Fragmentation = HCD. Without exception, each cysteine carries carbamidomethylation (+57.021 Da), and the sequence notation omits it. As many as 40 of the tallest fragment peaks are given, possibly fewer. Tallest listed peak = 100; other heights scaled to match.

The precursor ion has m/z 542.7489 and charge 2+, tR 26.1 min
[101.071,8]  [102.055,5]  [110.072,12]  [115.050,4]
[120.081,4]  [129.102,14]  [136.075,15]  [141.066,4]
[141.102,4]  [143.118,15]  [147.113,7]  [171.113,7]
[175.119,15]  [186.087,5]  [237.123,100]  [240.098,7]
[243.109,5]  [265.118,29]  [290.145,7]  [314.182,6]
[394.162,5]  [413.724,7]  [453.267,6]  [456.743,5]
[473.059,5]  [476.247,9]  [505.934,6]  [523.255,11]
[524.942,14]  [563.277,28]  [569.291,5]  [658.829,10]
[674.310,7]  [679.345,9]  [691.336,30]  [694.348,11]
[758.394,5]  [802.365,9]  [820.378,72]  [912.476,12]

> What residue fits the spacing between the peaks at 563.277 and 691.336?
The residue mass of glutamine (Q) is 128.059, which matches the gap of 128.059.

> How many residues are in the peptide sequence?
Its length is 9 residues.

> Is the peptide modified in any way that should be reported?
Negative.

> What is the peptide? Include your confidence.
TYEQSSVDR
Assignment confidence: 0.99

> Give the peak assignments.
237.123 = a(2), 820.378 = y(7), 691.336 = y(6), 265.118 = b(2), 563.277 = y(5), 136.075 = Y immonium, 175.119 = y(1), 476.247 = y(4), 802.365 = y(7)-H2O, 101.071 = Q immonium, 674.310 = y(6)-NH3, 290.145 = y(2), 102.055 = E immonium, 394.162 = b(3)

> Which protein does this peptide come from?
Stalled ribosome sensor GCN1 (GCN1, Q92616), residues 1705 to 1713.